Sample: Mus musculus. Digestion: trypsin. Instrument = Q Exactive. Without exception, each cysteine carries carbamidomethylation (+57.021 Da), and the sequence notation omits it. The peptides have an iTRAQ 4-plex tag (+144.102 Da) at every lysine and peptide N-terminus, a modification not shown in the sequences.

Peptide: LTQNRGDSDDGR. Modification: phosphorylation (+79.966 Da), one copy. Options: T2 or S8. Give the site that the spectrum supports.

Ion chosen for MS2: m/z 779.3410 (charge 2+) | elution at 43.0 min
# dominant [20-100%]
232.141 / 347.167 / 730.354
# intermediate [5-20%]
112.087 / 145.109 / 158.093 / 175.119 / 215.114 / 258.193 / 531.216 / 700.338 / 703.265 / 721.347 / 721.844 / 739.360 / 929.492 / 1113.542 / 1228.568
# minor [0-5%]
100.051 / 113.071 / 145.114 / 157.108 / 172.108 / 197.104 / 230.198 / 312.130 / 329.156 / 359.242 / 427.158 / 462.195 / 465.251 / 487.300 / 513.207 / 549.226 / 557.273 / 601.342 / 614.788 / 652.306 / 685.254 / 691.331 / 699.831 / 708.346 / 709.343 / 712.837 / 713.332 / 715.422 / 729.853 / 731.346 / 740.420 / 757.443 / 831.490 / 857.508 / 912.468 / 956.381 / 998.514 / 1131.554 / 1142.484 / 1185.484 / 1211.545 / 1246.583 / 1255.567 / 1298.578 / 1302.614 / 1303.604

On the basis of b3 at 487.300, b5 at 757.443 and b7 at 929.492, the site that fits is S8, not T2. It is on S8, making the peptide LTQNRGDS[+79.9663]DDGR.

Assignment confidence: confident, 99%
Peak annotations: 112.087 is imm(R-17); 145.109 is whole tag; 157.108 is y1-18; 158.093 is y1-17; 175.119 is y1; 215.114 is y2-17; 230.198 is a1; 232.141 is y2; 258.193 is b1; 329.156 is y3-18; 347.167 is y3; 359.242 is b2; 462.195 is y4; 465.251 is b7^2+; 487.300 is b3; 531.216 is y5-98; 557.273 is b9-98^2+; 601.342 is b4; 614.788 is b10-98^2+; 703.265 is y7-98; 730.354 is prec-98^2+; 740.420 is b5-17; 757.443 is b5; 912.468 is b7-17; 929.492 is b7; 998.514 is b8-98; 1113.542 is b9-98; 1228.568 is b10-98